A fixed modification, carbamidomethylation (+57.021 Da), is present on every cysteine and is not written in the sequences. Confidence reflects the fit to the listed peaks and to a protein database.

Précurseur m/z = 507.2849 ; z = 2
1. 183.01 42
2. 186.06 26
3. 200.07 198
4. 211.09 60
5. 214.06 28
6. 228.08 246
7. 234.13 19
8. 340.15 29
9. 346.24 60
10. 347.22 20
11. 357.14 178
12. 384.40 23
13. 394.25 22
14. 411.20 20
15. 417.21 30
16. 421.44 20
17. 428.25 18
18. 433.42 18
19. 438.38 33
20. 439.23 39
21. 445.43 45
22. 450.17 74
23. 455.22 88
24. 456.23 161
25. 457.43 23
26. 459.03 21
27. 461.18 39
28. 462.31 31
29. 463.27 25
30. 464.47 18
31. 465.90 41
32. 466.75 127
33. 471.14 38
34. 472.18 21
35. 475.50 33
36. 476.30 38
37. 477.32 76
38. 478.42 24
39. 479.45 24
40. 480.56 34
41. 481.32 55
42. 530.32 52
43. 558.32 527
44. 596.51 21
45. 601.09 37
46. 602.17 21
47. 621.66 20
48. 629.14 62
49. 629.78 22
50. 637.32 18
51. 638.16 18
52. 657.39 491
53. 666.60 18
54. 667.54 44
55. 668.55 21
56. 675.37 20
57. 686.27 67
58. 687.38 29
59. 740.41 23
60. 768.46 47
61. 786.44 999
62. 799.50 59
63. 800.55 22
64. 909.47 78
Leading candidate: NLEVPNLSK
Assignment confidence: very high
Runners-up: none close
Calculated monoisotopic mass: 1012.5553 Da
Intensity explained: 63%
Bond coverage: 6 of 8
Species: Saccharomyces cerevisiae
Precursor neutral mass: 1012.555 Da
Residues the ladder does not order: N1-L2, S8-K9
Fragment annotation:
786.44	y7
558.32	y5
657.39	y6
228.08	b2
200.07	a2
357.14	b3
456.23	b4
211.09	b2-NH3
768.46	y7-H2O
439.23	b4-NH3
461.18	y4
340.15	b3-NH3
457.43	b4 isotope
347.22	y3
234.13	y2

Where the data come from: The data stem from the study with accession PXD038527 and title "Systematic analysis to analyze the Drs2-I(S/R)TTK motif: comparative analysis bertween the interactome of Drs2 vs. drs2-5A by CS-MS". The specimen is from Saccharomyces cerevisiae. Sample conditions: material: cells; treatment: DSSO crosslinking 2.5 mM; extract: GFP-Trap pull-down. The digestion used trypsin. The measurements used LTQ Orbitrap Velos as the mass spectrometer and CID for fragmentation. Fragment tolerance: 0.5 m/z.